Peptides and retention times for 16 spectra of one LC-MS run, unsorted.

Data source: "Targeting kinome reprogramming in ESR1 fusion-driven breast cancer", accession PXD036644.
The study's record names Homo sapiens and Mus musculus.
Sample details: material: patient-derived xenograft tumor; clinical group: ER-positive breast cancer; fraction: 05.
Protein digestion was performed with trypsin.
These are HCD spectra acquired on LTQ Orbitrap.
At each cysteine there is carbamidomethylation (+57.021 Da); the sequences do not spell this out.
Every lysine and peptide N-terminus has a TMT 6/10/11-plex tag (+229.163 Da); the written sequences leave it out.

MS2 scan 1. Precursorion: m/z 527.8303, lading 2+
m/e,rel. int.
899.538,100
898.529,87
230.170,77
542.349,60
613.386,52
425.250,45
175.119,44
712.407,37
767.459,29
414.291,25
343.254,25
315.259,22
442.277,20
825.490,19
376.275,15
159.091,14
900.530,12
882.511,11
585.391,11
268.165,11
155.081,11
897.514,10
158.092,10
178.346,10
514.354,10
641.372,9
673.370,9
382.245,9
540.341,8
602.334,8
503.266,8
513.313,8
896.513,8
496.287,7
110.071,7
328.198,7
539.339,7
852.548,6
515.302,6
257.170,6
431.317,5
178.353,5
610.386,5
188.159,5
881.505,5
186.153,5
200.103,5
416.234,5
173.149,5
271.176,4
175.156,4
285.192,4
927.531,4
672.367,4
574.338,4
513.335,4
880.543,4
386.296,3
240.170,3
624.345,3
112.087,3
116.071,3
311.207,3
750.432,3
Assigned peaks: y1+ +R (175.119), y4+ +PGL (442.277), y5+ +A (513.313), y6+ +Q (641.372), y7+ +A (712.407), b1+ +L (343.254), b2+ +A (414.291), b3+ +Q (542.349), b4+ +A (613.386), b6+ +PG (767.459), b7+ +L (880.543), y1-NH3+ (158.092), y2-NH3+ (271.176), y3-NH3+ (328.198), y4-NH3+ (425.250), y5-NH3+ (496.287), y6-NH3+ (624.345), b6-NH3+ (750.432), a1+ (315.259), a2+ (386.296), a3+ (514.354), a4+ (585.391), a7+ (852.548), PG internal (155.081), AQ internal (200.103), PGL internal (268.165), immonium R-NH3 (112.087), tag ion (230.170)
Proposed peptides:
* LAQAPGLR (0.99)
Probably mixed in: ADSVAWNPHK (3+, m/z 528.30): y1+ (376.275), b2+ (416.234), b3+ (503.266), y2+ (513.335), b4+ (602.334), y3+ (610.386), b5+ (673.370)
Eluted at 41.7 min

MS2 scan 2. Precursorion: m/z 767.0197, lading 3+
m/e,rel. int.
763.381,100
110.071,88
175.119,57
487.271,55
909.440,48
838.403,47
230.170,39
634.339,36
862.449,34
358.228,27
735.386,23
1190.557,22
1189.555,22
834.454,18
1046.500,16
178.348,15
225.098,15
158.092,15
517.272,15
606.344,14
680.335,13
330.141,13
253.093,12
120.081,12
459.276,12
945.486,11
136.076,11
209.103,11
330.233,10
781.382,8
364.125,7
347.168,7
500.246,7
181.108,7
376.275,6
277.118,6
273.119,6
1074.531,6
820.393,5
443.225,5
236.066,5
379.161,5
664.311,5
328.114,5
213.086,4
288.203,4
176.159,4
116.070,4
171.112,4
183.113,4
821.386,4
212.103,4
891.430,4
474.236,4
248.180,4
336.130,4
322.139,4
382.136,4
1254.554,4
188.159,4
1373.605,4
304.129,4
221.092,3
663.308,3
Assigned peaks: y1+ +R (175.119), y3+ +GD (347.168), y5+ +GL (517.272), y6+ +Y (680.335), y7+ +T (781.382), y8+ +G (838.403), y9+ +A (909.440), y10+ +H (1046.500), b1+ +Q (358.228), b2+ +E (487.271), b3+ +F (634.339), b4+ +E (763.381), b5+ +V (862.449), y1-NH3+ (158.092), y2-NH3+ (273.119), y3-NH3+ (330.141), y4-NH3+ (443.225), y5-NH3+ (500.246), y6-NH3+ (663.308), y8-H2O+ (820.393), y9-H2O+ (891.430), y13-CH4SO+ (1373.605), b6-CH4SO+ (945.486), b7-CH4SO+ (1074.531), b8-CH4SO+ (1189.555), a1+ (330.233), a2+ (459.276), a3+ (606.344), a4+ (735.386), a5+ (834.454), GL internal (171.112), HA-CO internal (181.108), HA internal (209.103), YG internal (221.092), DH-CO internal (225.098), DH internal (253.093), EF internal (277.118), GTY-H2O internal (304.129), GTY internal (322.139), EDH-H2O internal (364.125), GTYG internal (379.161), EDH internal (382.136), immonium H (110.071), immonium F (120.081), immonium Y (136.076), tag ion (230.170), b8-CH4SO+ iso1 (1190.557)
Proposed peptides:
* QEFEVM(+15.99)EDHAGTYGLGDR (0.99)
Eluted at 48.3 min

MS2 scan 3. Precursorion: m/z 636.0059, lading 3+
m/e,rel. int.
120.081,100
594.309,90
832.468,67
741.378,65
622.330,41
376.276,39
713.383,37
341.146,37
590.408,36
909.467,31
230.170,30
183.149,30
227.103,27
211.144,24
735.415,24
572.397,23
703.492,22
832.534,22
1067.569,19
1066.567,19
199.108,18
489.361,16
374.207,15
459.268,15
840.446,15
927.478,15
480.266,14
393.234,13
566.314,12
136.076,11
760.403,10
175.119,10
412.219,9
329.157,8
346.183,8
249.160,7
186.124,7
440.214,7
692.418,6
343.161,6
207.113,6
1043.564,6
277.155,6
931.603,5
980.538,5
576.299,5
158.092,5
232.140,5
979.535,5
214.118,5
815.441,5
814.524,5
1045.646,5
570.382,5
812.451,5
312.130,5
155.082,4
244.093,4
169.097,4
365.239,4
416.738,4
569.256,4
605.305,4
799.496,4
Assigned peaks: y1+ +R (175.119), y2+ +G (232.140), y3+ +N (346.183), y4+ +L (459.268), y5+ +Y (622.330), y6+ +L (735.415), y7+ +P (832.468), y7++ (416.738), y8+ +F (979.535), y9+ +S (1066.567), b1+ +Y (393.234), b2+ +S (480.266), b3+ +N (594.309), b4+ +F (741.378), b5+ +V (840.446), b6+ +S (927.478), y1-NH3+ (158.092), y3-NH3+ (329.157), y5-NH3+ (605.305), y7-NH3+ (815.441), b3-H2O+ (576.299), b6-H2O+ (909.467), a1+ (365.239), a3+ (566.314), a4+ (713.383), a5+ (812.451), PL-CO internal (183.149), PL internal (211.144), LY-CO internal (249.160), LY internal (277.155), PLY internal (374.207), immonium F (120.081), immonium Y (136.076), tag ion (230.170), y8+ iso1 (980.538), y9+ iso1 (1067.569)
Proposed peptides:
* YSNFVSFPLYLNGR (0.99)
Eluted at 93.2 min

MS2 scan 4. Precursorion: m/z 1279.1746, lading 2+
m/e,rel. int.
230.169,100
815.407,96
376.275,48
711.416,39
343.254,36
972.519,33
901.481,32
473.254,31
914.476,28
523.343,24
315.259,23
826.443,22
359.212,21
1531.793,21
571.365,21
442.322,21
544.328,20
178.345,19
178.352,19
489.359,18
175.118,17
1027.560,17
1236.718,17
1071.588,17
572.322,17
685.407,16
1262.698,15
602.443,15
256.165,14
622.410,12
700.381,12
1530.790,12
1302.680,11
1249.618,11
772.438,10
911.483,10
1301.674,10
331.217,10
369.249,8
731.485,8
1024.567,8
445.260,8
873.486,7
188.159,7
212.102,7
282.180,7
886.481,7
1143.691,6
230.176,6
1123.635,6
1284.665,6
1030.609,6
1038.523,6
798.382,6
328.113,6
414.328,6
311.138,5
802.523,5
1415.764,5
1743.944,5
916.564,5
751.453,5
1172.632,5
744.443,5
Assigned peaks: y1+ +R (175.118), y5+ (711.416), y6+ +D (826.443), y8+ +PD (1038.523), y10+ +PN (1249.618), y13+ +PAL (1530.790), b1+ +E (359.212), b2+ +N (473.254), b3+ +V (572.322), b4+ +Q (700.381), b5+ +D (815.407), b6+ +V (914.476), b7+ +L (1027.560), b5-NH3+ (798.382), a1+ (331.217), a2+ (445.260), a3+ (544.328), a6+ (886.481), LPA internal (282.180), PDD internal (328.113), tag ion (230.169), y13+ iso1 (1531.793)
Proposed peptides:
* ENVQDVLPALPNPDDYFLLR (0.99)
Probably mixed in: IVENSEAVTEILNNAELLK (2+, m/z 1279.23): y1+ (376.275), b2+ (442.322), y2+ (489.359), b3+ (571.365), y3+ (602.443), b4+ (685.407), y4+ (731.485), b5+ (772.438), y5+ (802.523), b6+ (901.481), y6+ (916.564), b7+ (972.519), y7+ (1030.609), b8+ (1071.588), y8+ (1143.691), b9+ (1172.632), b10+ (1301.674)
Eluted at 100.4 min

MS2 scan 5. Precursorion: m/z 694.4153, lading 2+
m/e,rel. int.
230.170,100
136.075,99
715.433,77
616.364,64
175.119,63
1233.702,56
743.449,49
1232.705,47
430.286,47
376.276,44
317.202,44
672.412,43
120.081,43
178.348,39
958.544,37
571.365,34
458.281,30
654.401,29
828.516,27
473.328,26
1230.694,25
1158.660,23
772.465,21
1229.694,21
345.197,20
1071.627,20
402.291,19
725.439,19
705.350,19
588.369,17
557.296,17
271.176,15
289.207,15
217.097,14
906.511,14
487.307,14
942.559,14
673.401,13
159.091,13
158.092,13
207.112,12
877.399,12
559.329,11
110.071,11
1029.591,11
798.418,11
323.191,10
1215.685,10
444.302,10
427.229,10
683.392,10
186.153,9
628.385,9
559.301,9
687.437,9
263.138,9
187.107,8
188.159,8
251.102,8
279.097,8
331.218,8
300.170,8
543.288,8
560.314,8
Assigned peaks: y1+ +R (175.119), y5+ (560.314), y6+ +I (673.401), y7+ +V (772.465), y8+ +W (958.544), y9+ +L (1071.627), b1+ +S (317.202), b2+ +L (430.286), b3+ +W (616.364), b4+ +V (715.433), b5+ +I (828.516), b6+ +N (942.559), b7+ +S (1029.591), y1-NH3+ (158.092), y2-NH3+ (271.176), y5-NH3+ (543.288), a1+ (289.207), a2+ (402.291), a3+ (588.369), a4+ (687.437), immonium W (159.091), tag ion (230.170)
Proposed peptides:
* SLWVINSALR (0.99)
Eluted at 81.7 min

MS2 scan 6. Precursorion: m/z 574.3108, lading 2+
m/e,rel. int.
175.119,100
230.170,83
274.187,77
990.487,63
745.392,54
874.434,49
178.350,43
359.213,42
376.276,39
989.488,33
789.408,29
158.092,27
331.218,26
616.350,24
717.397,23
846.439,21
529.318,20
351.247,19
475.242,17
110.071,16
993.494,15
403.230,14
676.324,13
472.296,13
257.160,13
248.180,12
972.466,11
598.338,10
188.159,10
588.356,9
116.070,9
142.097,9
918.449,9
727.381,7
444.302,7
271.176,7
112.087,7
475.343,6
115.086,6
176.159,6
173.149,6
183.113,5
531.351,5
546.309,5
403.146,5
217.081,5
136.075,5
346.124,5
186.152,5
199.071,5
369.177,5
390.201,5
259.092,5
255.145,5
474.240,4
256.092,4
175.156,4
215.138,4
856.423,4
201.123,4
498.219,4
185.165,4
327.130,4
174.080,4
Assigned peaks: y1+ +R (175.119), y2+ +V (274.187), y3+ +E (403.230), y6+ +GSE (676.324), y7+ +L (789.408), b1+ +E (359.213), b2+ +L (472.296), b3+ +G (529.318), b4+ +S (616.350), b5+ +E (745.392), b6+ +E (874.434), y1-NH3+ (158.092), y2-NH3+ (257.160), b4-H2O+ (598.338), b5-H2O+ (727.381), b6-H2O+ (856.423), a1+ (331.218), a2+ (444.302), a4+ (588.356), a5+ (717.397), a6+ (846.439), SE-H2O internal (199.071), SE internal (217.081), EE internal (259.092), SEE internal (346.124), GSEE internal (403.146), immonium R-NH3 (112.087), tag ion (230.170)
Proposed peptides:
* ELGSEEVR (0.99)
Eluted at 31.5 min

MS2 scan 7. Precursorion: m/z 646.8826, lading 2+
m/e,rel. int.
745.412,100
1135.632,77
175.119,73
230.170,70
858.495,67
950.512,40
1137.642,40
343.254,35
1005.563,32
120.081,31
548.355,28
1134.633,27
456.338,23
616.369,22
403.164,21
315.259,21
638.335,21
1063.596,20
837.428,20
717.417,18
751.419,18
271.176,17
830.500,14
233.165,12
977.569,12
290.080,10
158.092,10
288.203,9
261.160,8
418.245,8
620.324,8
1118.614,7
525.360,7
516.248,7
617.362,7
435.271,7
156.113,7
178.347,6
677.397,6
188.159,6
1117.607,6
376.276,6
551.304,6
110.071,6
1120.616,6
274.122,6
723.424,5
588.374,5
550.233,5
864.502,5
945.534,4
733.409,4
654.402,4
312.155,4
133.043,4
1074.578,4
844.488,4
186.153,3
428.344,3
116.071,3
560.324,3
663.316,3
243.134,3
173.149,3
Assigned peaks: y1+ +R (175.119), y2+ +I (288.203), y3+ +F (435.271), y4+ +L (548.355), y5+ +E (677.397), y6+ +C (837.428), y7+ +L (950.512), b1+ +L (343.254), b2+ +L (456.338), b3+ +C (616.369), b4+ +E (745.412), b5+ +L (858.495), b6+ +F (1005.563), y1-NH3+ (158.092), y2-NH3+ (271.176), y3-NH3+ (418.245), a1+ (315.259), a2+ (428.344), a3+ (588.374), a4+ (717.417), a5+ (830.500), a6+ (977.569), LF-CO internal (233.165), EL internal (243.134), LF internal (261.160), LC internal (274.122), CE internal (290.080), LCE internal (403.164), LCEL internal (516.248), CELF internal (550.233), immonium F (120.081), immonium C(cam) (133.043), tag ion (230.170)
Proposed peptides:
* LLCELFIR (0.99)
Eluted at 94.7 min

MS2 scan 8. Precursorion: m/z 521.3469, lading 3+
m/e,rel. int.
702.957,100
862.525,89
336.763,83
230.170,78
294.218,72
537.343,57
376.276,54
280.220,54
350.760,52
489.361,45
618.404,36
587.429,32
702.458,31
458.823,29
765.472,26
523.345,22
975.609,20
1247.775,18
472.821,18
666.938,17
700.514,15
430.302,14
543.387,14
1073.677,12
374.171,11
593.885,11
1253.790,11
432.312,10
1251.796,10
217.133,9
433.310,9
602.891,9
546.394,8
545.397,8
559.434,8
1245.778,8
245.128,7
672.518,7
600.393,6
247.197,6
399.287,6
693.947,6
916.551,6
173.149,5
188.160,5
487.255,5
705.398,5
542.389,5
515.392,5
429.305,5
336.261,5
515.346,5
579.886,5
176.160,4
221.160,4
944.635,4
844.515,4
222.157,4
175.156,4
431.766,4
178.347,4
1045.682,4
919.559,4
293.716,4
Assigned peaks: y1+ +K (376.276), y2+ +I (489.361), y3+ +E (618.404), y4+ +F (765.472), y5+ +P (862.525), y5++ (431.766), y6+ +L (975.609), b1+ +K (587.429), b1++ (294.218), b2+ +L (700.514), b2++ (350.760), b3++ +P (399.287), b4+ +F (944.635), b4++ (472.821), b5+ +E (1073.677), b5++ (537.343), b6++ +I (593.885), y3-H2O+ (600.393), y5-H2O+ (844.515), a1+ (559.434), a2+ (672.518), a5+ (1045.682), parent-H2O+++ (515.346), PF-CO internal (217.133), PF internal (245.128), PFE internal (374.171), LPFE internal (487.255), tag ion (230.170)
Proposed peptides:
* KLPFEIK (0.99)
Eluted at 69.5 min

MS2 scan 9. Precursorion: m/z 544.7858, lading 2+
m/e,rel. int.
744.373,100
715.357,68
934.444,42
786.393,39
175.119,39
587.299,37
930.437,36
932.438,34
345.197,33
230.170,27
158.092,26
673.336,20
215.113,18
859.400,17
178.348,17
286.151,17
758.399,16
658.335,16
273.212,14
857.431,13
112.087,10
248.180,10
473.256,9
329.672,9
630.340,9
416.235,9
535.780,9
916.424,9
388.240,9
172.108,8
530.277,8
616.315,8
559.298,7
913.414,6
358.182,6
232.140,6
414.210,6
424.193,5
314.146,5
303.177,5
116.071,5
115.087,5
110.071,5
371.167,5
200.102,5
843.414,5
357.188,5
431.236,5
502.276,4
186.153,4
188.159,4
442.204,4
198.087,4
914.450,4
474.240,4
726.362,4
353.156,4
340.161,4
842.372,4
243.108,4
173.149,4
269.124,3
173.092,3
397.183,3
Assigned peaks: y1+ +R (175.119), y2+ +G (232.140), y3+ +A (303.177), y5+ +GA (431.236), y6+ +A (502.276), y7+ +G (559.298), y8+ +G (616.315), y9+ +G (673.336), y10+ +A (744.373), b1+ +D (345.197), b2+ +A (416.235), b3+ +G (473.256), b4+ +G (530.277), b5+ +G (587.299), b6+ +A (658.335), b7+ +G (715.357), b8+ +A (786.393), b9+ +A (857.431), b10+ +G (914.450), y1-NH3+ (158.092), y2-NH3+ (215.113), y3-NH3+ (286.151), y4-NH3+ (357.188), y5-NH3+ (414.210), a2+ (388.240), a6+ (630.340), a8+ (758.399), parent-H2O++ (535.780), AGA internal (200.102), AGGG internal (243.108), immonium R-NH3 (112.087), tag ion (230.170)
Proposed peptides:
* DAGGGAGAAGR (0.99)
Eluted at 20.1 min

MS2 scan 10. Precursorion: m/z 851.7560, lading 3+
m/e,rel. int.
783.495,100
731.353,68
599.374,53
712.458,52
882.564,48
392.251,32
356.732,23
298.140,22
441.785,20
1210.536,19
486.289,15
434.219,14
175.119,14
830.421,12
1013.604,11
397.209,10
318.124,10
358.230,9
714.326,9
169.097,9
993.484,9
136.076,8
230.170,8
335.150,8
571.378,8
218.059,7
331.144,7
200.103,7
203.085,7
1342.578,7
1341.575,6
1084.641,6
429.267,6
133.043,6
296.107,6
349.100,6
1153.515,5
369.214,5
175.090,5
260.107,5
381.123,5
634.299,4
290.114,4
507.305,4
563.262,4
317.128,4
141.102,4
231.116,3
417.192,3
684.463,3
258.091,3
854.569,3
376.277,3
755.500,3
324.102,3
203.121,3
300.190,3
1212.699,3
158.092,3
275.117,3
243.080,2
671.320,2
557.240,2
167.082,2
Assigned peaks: y1+ +R (175.119), y2+ +C (335.150), y3+ +V (434.219), y4+ +E (563.262), y5+ +A (634.299), y6+ +P (731.353), y7+ +V (830.421), y8+ +Y (993.484), y9+ +C (1153.515), y10+ +G (1210.536), y11+ +M (1341.575), b1+ +Q (358.230), b2+ +A (429.267), b3+ +G (486.289), b4+ +L (599.374), b5+ +L (712.458), b6+ +A (783.495), b7+ +V (882.564), b8+ +M (1013.604), b9+ +A (1084.641), b10+ +Q (1212.699), y1-NH3+ (158.092), y2-NH3+ (318.124), y3-NH3+ (417.192), y6-NH3+ (714.326), a4+ (571.378), a5+ (684.463), a6+ (755.500), a7+ (854.569), PA-CO internal (141.102), PA internal (169.097), MA-CO internal (175.090), AQ internal (200.103), MA internal (203.085), VM-CO internal (203.121), GC internal (218.059), VM internal (231.116), QM internal (260.107), CY-CO internal (296.107), PAE internal (298.140), QMG internal (317.128), CY internal (324.102), MAQ internal (331.144), MGC internal (349.100), GCY internal (381.123), VPAE internal (397.209), PAEVC internal (557.240), immonium C(cam) (133.043), immonium Y (136.076), tag ion (230.170), y11+ iso1 (1342.578)
Proposed peptides:
* QAGLLAVMAQMGCYVPAEVCR (0.99)
Eluted at 100.3 min

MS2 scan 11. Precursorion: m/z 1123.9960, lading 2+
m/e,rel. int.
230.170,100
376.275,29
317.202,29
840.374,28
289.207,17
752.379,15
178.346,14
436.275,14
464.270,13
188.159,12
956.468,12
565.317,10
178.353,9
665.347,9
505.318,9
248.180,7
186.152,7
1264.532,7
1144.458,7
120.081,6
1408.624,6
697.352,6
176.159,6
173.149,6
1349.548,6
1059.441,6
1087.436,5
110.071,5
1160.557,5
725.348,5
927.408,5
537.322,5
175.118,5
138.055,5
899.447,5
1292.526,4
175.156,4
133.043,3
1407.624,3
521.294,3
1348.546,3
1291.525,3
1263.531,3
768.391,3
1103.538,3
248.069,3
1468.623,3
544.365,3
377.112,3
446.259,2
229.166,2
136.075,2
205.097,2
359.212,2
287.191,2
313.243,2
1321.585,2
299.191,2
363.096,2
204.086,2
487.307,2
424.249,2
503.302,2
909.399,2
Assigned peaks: y1+ +K (376.275), y2+ +E (505.318), y3+ +C (665.347), y4+ +S (752.379), y5+ +F (899.447), y6+ +G (956.468), y7+ +F (1103.538), y8+ +G (1160.557), y10+ +SC (1407.624), b1+ +S (317.202), b2+ +F (464.270), b3+ +T (565.317), b4+ +C (725.348), b5+ +D (840.374), b6+ +S (927.408), b7+ +C (1087.436), b8+ +G (1144.458), b9+ +F (1291.525), b10+ +G (1348.546), y2-H2O+ (487.307), b2-H2O+ (446.259), b6-H2O+ (909.399), a1+ (289.207), a2+ (436.275), a3+ (537.322), a4+ (697.352), a7+ (1059.441), a9+ (1263.531), GF internal (205.097), SC internal (248.069), CDS internal (363.096), TCD internal (377.112), immonium F (120.081), immonium C(cam) (133.043), tag ion (230.170), b9+ iso1 (1292.526)
Proposed peptides:
* SFTCDSCGFGFSCEK (0.99)
Eluted at 66.5 min

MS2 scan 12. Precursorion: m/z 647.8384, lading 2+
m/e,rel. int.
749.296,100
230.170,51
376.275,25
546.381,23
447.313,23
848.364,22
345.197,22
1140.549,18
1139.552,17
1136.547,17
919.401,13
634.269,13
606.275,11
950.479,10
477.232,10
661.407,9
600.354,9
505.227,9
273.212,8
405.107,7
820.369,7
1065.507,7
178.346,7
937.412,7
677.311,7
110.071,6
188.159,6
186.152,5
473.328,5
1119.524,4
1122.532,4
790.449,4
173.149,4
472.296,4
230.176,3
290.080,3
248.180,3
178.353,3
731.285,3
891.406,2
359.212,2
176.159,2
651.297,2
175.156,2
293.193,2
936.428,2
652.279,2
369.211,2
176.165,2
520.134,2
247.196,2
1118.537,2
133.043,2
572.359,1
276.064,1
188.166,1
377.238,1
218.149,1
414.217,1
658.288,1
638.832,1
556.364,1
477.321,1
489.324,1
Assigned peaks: y1+ +K (376.275), y2+ +A (447.313), y3+ +V (546.381), y4+ +D (661.407), y5+ +E (790.449), y6+ +C (950.479), b1+ +D (345.197), b2+ +C (505.227), b3+ +E (634.269), b4+ +D (749.296), b5+ +V (848.364), b6+ +A (919.401), b4-H2O+ (731.285), a2+ (477.232), a3+ (606.275), a5+ (820.369), a6+ (891.406), parent-H2O++ (638.832), CE internal (290.080), CED internal (405.107), immonium C(cam) (133.043), tag ion (230.170)
Proposed peptides:
* DCEDVAK (0.99)
Eluted at 30.7 min

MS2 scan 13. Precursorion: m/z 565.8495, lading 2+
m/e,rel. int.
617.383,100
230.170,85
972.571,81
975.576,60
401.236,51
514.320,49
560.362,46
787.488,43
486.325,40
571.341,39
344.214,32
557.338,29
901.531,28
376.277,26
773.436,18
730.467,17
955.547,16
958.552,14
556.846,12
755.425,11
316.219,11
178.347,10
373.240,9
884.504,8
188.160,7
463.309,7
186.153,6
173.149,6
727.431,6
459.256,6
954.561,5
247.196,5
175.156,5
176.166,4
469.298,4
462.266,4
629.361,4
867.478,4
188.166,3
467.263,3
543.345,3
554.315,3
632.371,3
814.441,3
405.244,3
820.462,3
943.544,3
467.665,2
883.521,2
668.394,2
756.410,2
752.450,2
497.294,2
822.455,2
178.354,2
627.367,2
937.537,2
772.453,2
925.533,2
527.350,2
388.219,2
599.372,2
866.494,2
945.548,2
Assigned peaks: y1+ +K (376.277), y2+ +S (463.309), y3+ +P (560.362), y4+ +G (617.383), y5+ +L (730.467), y6+ +G (787.488), b1+ +N (344.214), b2+ +G (401.236), b3+ +L (514.320), b4+ +G (571.341), b5+ +P (668.394), b6+ +S (755.425), y4-H2O+ (599.372), b3-NH3+ (497.294), b4-NH3+ (554.315), a1+ (316.219), a2+ (373.240), a3+ (486.325), a4+ (543.345), a6+ (727.431), parent-H2O++ (556.846), parent-NH3++ (557.338), tag ion (230.170)
Proposed peptides:
* NGLGPSK (0.99)
Eluted at 33.3 min

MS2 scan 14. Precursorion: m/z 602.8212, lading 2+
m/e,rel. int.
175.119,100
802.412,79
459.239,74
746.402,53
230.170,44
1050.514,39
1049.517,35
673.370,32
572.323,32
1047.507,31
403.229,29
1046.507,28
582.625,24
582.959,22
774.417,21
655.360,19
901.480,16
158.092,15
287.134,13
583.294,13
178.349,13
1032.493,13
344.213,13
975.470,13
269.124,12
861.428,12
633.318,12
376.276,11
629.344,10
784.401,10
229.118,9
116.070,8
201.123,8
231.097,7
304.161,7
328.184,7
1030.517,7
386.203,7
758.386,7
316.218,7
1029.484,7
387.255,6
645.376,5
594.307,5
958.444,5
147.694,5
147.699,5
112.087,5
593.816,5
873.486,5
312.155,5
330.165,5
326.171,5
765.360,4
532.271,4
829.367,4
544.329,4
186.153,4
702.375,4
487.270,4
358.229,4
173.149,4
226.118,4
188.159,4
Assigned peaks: y1+ +R (175.119), y2+ +E (304.161), y3+ +V (403.229), y4+ +E (532.271), y5+ +T (633.318), y6+ +L (746.402), y7+ +D (861.428), b1+ +N (344.213), b2+ +D (459.239), b3+ +L (572.323), b4+ +T (673.370), b5+ +E (802.412), b6+ +V (901.480), b7+ +E (1030.517), y1-NH3+ (158.092), y2-NH3+ (287.134), y3-NH3+ (386.203), b4-H2O+ (655.360), b5-H2O+ (784.401), a1+ (316.218), a3+ (544.329), a4+ (645.376), a5+ (774.417), a6+ (873.486), parent-H2O++ (593.816), parent-NH3++ (594.307), DL-CO internal (201.123), DL internal (229.118), TE internal (231.097), DLT-H2O internal (312.155), DLT internal (330.165), immonium R-NH3 (112.087), tag ion (230.170)
Proposed peptides:
* NDLTEVER (0.99)
Eluted at 34.9 min

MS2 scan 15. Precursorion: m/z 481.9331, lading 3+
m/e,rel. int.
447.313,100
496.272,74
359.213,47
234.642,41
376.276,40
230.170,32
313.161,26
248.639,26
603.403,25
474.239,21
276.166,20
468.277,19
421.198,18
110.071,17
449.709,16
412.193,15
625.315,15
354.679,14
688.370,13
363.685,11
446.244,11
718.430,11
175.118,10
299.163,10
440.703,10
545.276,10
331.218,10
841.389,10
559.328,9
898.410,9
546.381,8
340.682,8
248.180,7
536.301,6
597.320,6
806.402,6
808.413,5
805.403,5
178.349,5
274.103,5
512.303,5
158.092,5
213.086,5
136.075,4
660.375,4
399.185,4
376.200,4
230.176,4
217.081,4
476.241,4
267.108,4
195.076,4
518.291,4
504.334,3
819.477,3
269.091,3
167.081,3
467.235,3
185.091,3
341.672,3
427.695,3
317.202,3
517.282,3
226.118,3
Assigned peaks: y1+ +K (376.276), y2+ +Q (504.334), y3+ +V (603.403), y5+ +DT (819.477), b2+ +HE (496.272), b2++ (248.639), b3+ +E (625.315), b3++ (313.161), b5+ +DT (841.389), b5++ (421.198), b5-H2O++ (412.193), a2+ (468.277), a3+ (597.320), immonium H (110.071), tag ion (230.170)
Proposed peptides:
* HEEDTVQK (0.85)
* HEETDVQK (0.10)
Eluted at 25.8 min

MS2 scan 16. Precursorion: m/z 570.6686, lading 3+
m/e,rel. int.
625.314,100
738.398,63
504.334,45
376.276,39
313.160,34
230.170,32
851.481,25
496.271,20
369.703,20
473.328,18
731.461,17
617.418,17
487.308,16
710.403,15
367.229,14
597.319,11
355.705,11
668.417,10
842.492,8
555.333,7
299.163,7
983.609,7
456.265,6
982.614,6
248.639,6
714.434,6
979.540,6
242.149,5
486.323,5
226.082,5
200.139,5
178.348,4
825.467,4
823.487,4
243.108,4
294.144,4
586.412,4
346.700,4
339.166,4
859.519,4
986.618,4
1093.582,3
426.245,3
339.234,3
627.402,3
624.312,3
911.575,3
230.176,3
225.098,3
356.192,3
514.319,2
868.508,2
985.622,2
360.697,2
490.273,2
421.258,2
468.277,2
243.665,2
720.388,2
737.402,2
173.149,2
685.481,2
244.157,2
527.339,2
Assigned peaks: y1+ +K (376.276), y2+ +Q (504.334), y3+ +L (617.418), y4+ +N (731.461), y5+ +Q (859.519), b1+ +H (367.229), b2+ +E (496.271), b2++ (248.639), b3+ +E (625.314), b3++ (313.160), b4+ +I (738.398), b4++ (369.703), b5+ +L (851.481), b5++ (426.245), b6+ +Q (979.540), b6++ (490.273), b7+ +N (1093.582), y2-H2O+ (486.323), y2-NH3+ (487.308), y2-NH3++ (244.157), y4-NH3+ (714.434), y5-NH3+ (842.492), b4-H2O+ (720.388), b4-H2O++ (360.697), a1+ (339.234), a2+ (468.277), a3+ (597.319), a4+ (710.403), a5+ (823.487), LQ internal (242.149), QN internal (243.108), LQN internal (356.192), tag ion (230.170)
Proposed peptides:
* HEEILQNLQK (0.99)
Eluted at 49.0 min